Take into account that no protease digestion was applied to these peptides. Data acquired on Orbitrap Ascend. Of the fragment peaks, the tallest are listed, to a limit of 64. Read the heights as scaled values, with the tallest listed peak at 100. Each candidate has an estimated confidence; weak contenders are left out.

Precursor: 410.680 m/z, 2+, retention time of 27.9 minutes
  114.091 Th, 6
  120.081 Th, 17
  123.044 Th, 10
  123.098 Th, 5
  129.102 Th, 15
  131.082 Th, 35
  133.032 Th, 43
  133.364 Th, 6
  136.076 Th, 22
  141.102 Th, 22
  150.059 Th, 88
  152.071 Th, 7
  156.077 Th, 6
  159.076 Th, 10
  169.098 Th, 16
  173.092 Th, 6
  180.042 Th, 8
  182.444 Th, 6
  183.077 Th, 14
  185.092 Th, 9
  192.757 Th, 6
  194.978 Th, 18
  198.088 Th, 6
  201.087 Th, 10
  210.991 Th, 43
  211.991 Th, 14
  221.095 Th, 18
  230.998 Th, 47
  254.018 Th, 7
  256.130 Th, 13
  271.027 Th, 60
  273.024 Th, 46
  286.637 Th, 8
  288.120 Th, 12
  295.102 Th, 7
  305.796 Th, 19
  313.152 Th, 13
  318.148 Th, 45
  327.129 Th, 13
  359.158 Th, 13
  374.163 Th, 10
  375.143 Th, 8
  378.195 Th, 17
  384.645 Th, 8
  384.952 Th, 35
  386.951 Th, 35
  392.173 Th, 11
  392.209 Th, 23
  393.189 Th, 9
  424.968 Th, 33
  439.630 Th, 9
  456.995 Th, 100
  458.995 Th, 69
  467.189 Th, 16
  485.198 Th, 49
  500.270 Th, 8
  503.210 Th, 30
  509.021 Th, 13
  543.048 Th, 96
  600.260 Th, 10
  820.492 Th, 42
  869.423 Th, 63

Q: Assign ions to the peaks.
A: y1 at 150.059; b6-H2O at 485.198; y3 at 318.148; a2 at 131.082; b6 at 503.210; y2 at 221.095; int(SPA) at 256.130; int(AGSP) at 313.152; b4 at 359.158; b3 at 288.120; b7 at 600.260; b2 at 159.076

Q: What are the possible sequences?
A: SAEAGSPAM (confident, 99%)

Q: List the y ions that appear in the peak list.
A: y1, y2 and y3.

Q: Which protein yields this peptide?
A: Dual specificity protein phosphatase 1 (DUSP1, P28562), residues 318 to 326.

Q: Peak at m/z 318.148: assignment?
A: Peak at m/z 318.148, assigned y3: the last 3 residues (PAM), charge 1+.